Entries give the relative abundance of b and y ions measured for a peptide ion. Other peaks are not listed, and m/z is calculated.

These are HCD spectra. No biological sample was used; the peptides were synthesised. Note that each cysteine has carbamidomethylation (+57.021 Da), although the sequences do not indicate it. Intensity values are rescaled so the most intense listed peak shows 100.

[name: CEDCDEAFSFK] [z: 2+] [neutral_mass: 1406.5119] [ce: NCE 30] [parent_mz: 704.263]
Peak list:
  "147.113","22.0" y1
  "290.081","43.0" b2
  "294.181","23.0" y2
  "381.213","51.0" y3
  "405.107","32.0" b3
  "502.213","6.0" y8²⁺
  "528.282","33.0" y4
  "565.138","2.0" b4
  "599.319","26.0" y5
  "680.165","3.0" b5
  "728.361","23.0" y6
  "809.208","2.0" b6
  "843.388","33.0" y7
  "880.245","5.0" b7
  "1003.419","32.0" y8
  "1118.446","100.0" y9
  "1247.489","15.0" y10

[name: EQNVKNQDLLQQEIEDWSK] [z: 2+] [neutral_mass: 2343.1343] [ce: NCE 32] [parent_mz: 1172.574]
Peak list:
  "147.113","12.0" y1
  "234.145","52.0" y2
  "258.108","44.0" b2
  "372.151","68.0" b3
  "420.224","100.0" y3
  "471.220","52.0" b4
  "535.251","72.0" y4
  "599.315","24.0" b5
  "664.294","84.0" y5
  "713.358","24.0" b6
  "777.378","52.0" y6
  "784.389","8.0" b13²⁺
  "841.416","28.0" b7
  "906.420","48.0" y7
  "937.468","40.0" y15²⁺
  "956.443","32.0" b8
  "987.002","20.0" y16²⁺
  "1034.479","52.0" y8
  "1044.024","28.0" y17²⁺
  "1069.527","16.0" b9
  "1099.522","12.0" b18²⁺
  "1162.537","48.0" y9
  "1182.611","20.0" b10
  "1275.622","52.0" y10
  "1310.670","16.0" b11
  "1388.706","32.0" y11
  "1438.729","8.0" b12
  "1503.733","20.0" y12
  "1567.771","8.0" b13
  "1631.791","8.0" y13
  "1745.834","20.0" y14
  "1873.929","12.0" y15

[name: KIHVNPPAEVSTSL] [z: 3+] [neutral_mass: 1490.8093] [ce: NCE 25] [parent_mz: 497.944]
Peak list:
  "132.102","70.0" y1
  "219.134","100.0" y2
  "296.682","9.0" b5²⁺
  "320.182","11.0" y3
  "345.208","9.0" b6²⁺
  "379.245","3.0" b3
  "393.735","6.0" b7²⁺
  "407.214","3.0" y4
  "429.253","7.0" b8²⁺
  "478.314","6.0" b4
  "493.775","73.0" b9²⁺
  "506.282","1.0" y5
  "543.309","75.0" b10²⁺
  "586.825","43.0" b11²⁺
  "592.357","20.0" b5
  "637.349","20.0" b12²⁺
  "680.865","25.0" b13²⁺
  "689.409","1.0" b6
  "857.499","2.0" b8
  "986.542","14.0" b9
  "1085.610","4.0" b10
  "1172.642","1.0" b11